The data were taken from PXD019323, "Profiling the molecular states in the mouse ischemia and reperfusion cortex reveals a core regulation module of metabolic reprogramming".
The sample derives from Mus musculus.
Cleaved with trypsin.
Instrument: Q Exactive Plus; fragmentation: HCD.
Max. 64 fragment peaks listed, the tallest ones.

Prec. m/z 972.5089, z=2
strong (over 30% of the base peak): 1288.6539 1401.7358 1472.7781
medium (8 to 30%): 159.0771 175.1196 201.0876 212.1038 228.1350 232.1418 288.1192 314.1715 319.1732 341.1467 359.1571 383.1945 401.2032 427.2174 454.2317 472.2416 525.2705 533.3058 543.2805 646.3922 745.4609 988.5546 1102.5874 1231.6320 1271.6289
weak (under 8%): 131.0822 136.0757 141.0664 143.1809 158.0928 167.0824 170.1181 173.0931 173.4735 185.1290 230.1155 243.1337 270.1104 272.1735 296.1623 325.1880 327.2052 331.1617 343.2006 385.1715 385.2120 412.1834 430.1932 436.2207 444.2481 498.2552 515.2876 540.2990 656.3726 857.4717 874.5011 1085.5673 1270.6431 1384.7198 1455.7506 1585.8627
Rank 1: ASAELALGENNEVLK(hib)SGR - 90%
Formula: C81H138N24O31
Precursor mass error: +3.7 ppm
Intensity explained: 86%
Protein match: Aspartate aminotransferase, mitochondrial (Got2, P05202)
Order not shown by the fragments: A1-S2
Fragment ions: {"175.1196": "y1", "232.1418": "y2", "319.1732": "y3", "533.3058": "y4", "646.3922": "y5", "745.4609": "y6", "874.5011": "y7", "988.5546": "y8", "1102.5874": "y9", "1231.6320": "y10", "1288.6539": "y11", "1401.7358": "y12", "1472.7781": "y13", "1585.8627": "y14", "159.0771": "b2", "230.1155": "b3", "359.1571": "b4", "472.2416": "b5", "543.2805": "b6", "158.0928": "y1-NH3", "857.4717": "y7-NH3", "1085.5673": "y9-NH3", "1270.6431": "y11-H2O", "1271.6289": "y11-NH3", "1384.7198": "y12-NH3", "1455.7506": "y13-NH3", "141.0664": "b2-H2O", "212.1038": "b3-H2O", "341.1467": "b4-H2O", "454.2317": "b5-H2O", "525.2705": "b6-H2O", "131.0822": "a2", "331.1617": "a4", "444.2481": "a5", "515.2876": "a6", "173.0931": "internal AE-CO", "185.1290": "internal LA", "201.0876": "internal AE", "243.1337": "internal EL", "270.1104": "internal SAE-H2O", "288.1192": "internal SAE", "296.1623": "internal AEL-H2O", "314.1715": "internal AEL", "385.2120": "internal AELA", "401.2032": "internal SAEL"}